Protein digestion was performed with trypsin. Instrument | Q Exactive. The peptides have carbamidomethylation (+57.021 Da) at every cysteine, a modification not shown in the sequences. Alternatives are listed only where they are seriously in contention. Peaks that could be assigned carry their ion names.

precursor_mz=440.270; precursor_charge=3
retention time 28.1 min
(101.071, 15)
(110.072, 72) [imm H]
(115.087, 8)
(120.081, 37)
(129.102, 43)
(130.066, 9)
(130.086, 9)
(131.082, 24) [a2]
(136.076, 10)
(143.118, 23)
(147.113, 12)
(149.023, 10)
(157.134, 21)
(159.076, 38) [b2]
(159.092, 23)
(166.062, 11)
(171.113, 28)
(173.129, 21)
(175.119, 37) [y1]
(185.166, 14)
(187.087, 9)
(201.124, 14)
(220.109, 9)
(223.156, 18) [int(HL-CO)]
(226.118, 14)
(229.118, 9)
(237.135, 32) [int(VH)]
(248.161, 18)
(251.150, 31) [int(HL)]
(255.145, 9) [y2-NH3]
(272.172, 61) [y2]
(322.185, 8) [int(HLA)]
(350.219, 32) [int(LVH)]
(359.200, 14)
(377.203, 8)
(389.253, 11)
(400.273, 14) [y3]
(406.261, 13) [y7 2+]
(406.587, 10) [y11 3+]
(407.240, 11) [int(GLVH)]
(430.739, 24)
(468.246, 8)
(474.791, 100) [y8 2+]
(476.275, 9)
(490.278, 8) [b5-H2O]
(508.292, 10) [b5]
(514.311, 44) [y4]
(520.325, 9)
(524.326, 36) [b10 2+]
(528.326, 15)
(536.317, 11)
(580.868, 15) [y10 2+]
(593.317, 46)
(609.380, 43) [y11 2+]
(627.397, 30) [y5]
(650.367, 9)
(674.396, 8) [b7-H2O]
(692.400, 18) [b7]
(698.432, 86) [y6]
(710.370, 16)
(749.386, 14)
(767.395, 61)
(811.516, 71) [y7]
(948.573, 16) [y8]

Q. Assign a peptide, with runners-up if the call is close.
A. TGLVHLALNKPR
Estimated probability: 99%
Further peaks fit a co-eluting peptide: IGSFVETK/2 at m/z 440.74, with y1 147.113, b2 171.113, y2 248.161, y3 377.203, y4 476.275, y6 710.370, y7 767.395